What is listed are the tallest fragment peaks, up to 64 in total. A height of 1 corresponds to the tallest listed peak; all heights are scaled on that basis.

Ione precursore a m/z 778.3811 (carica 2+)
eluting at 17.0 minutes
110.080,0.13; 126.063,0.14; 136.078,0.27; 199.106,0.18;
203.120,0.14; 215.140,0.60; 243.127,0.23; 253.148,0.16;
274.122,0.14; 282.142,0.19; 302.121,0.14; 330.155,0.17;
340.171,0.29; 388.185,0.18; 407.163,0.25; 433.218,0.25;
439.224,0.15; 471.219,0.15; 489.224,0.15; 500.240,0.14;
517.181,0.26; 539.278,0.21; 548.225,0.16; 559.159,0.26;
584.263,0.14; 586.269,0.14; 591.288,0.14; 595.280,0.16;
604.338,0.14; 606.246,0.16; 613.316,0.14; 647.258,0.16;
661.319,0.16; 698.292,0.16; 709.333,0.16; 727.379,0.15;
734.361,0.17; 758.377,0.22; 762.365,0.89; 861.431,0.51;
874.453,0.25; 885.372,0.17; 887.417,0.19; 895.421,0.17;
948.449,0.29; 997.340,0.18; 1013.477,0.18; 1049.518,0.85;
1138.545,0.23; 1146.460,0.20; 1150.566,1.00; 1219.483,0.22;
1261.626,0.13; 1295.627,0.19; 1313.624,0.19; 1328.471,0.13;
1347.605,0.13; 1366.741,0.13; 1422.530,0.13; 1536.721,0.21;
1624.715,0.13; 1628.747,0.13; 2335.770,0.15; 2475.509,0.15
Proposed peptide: EIYTTSVTLDREE
Reliability: 99%
Alternative assignments: none
Mods: none
Molecular formula: C66H106N16O27
Theoretical neutral mass: 1554.7413 Da
Precursor mass error: +4.1 ppm
Matched intensity: 38%
Bond coverage: 8 of 12
Species: Homo sapiens
Observed mass: 1554.748 Da
Stretches of unproven order: E1-I2, D10-E13
Ion assignments:
110.080,0.13 unknown; 126.063,0.14 unknown; 136.078,0.27 Imm-Y; 199.106,0.18 unknown;
203.120,0.14 unknown; 215.140,0.60 a2; 243.127,0.23 unknown; 253.148,0.16 unknown;
274.122,0.14 unknown; 282.142,0.19 unknown; 302.121,0.14 unknown; 330.155,0.17 unknown;
340.171,0.29 unknown; 388.185,0.18 b3-H2O; 407.163,0.25 unknown; 433.218,0.25 unknown;
439.224,0.15 unknown; 471.219,0.15 unknown; 489.224,0.15 unknown; 500.240,0.14 unknown;
517.181,0.26 unknown; 539.278,0.21 unknown; 548.225,0.16 y4; 559.159,0.26 unknown;
584.263,0.14 unknown; 586.269,0.14 unknown; 591.288,0.14 unknown; 595.280,0.16 unknown;
604.338,0.14 unknown; 606.246,0.16 unknown; 613.316,0.14 unknown; 647.258,0.16 unknown;
661.319,0.16 y5; 698.292,0.16 unknown; 709.333,0.16 unknown; 727.379,0.15 unknown;
734.361,0.17 unknown; 758.377,0.22 unknown; 762.365,0.89 y6; 861.431,0.51 y7;
874.453,0.25 unknown; 885.372,0.17 unknown; 887.417,0.19 unknown; 895.421,0.17 unknown;
948.449,0.29 y8; 997.340,0.18 unknown; 1013.477,0.18 unknown; 1049.518,0.85 y9;
1138.545,0.23 unknown; 1146.460,0.20 unknown; 1150.566,1.00 y10; 1219.483,0.22 unknown;
1261.626,0.13 b11-H2O; 1295.627,0.19 y11-H2O; 1313.624,0.19 y11; 1328.471,0.13 unknown;
1347.605,0.13 unknown; 1366.741,0.13 unknown; 1422.530,0.13 unknown; 1536.721,0.21 unknown;
1624.715,0.13 unknown; 1628.747,0.13 unknown; 2335.770,0.15 unknown; 2475.509,0.15 unknown

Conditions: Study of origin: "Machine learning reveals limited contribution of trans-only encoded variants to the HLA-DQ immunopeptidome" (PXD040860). The biological material was derived from Homo sapiens. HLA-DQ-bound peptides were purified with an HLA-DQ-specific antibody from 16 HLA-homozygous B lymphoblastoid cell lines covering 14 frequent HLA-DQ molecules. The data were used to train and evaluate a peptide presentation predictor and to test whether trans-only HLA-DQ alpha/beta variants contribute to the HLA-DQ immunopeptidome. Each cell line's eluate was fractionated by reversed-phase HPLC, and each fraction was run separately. Conditions of this sample: run type: fraction series; strain: IHW09052; material: HLA-homozygous B lymphoblastoid cells; medium: RPMI with 15% fetal bovine serum and sodium pyruvate; extract: HLA-DQ-bound peptides (SPVL3 antibody affinity eluate); fraction: RP-HPLC fraction 19. The peptides were measured without protease digestion. The mass spectrometer was TripleTOF 5600.